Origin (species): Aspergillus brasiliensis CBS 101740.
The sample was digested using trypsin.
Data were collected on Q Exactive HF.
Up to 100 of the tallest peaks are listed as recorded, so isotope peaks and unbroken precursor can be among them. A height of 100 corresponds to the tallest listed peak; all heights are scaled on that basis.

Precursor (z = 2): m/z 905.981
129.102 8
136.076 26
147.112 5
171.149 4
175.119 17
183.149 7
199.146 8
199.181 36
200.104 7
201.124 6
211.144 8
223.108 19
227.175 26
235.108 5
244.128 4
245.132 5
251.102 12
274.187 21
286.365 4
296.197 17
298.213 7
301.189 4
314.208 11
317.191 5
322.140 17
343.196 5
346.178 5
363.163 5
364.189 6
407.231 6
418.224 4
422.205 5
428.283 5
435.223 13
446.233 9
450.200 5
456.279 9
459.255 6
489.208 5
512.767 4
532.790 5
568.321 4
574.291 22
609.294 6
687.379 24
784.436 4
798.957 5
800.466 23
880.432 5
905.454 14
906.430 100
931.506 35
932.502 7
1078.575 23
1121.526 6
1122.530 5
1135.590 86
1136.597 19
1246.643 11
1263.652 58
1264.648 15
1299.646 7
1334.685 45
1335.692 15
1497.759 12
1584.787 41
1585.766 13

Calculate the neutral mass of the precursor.
1809.947 Da, which is the difference m/z − 1.00728 multiplied by 2.

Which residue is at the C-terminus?
Arginine (R).

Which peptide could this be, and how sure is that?
IISYAQGFMLIQEAAR - high, 99%

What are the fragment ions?
136.08 -> Imm-Y; 175.12 -> y1; 199.18 -> a2; 200.10 -> int AQ; 201.12 -> int IS; 223.11 -> int SY-CO; 227.18 -> b2; 235.11 -> int YA; 245.13 -> int ML; 251.10 -> int SY; 296.20 -> b3-H2O; 314.21 -> b3; 317.19 -> y3; 322.14 -> int SYA; 346.18 -> int ISY-H2O; 363.16 -> int YAQ; 364.19 -> int ISY; 435.22 -> int ISYA; 446.23 -> y4; 450.20 -> int SYAQ; 459.26 -> b4-H2O; 574.29 -> y5; 687.38 -> y6; 800.47 -> y7; 931.51 -> y8; 932.50 -> y8 iso1; 1078.58 -> y9; 1135.59 -> y10; 1136.60 -> y10 iso1; 1246.64 -> y11-NH3; 1263.65 -> y11; 1264.65 -> y11 iso1; 1334.69 -> y12; 1335.69 -> y12 iso1; 1497.76 -> y13; 1584.79 -> y14